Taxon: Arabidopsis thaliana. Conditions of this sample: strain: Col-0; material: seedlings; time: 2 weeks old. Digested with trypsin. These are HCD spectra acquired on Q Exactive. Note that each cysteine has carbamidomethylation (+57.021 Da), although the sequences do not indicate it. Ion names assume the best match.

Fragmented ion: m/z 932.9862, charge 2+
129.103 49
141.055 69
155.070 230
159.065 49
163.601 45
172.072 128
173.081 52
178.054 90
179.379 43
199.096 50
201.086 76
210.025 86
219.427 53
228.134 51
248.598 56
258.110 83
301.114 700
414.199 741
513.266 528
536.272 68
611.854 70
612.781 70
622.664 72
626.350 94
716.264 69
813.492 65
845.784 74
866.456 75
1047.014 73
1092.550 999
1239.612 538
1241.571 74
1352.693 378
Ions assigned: 866.456: y8 | 1092.550: y10 +PE | 1239.612: y11 +F | 1352.693: y12 +L | 172.072: b2 +(+43.01)-GA | 301.114: b3 +E | 414.199: b4 +L | 513.266: b5 +V | 626.350: b6 +L | 201.086: AE internal | 228.134: IGG internal
Proposed peptide: (+43.01)-GAELVLFPEGFIGGYPR
Confidence: 40%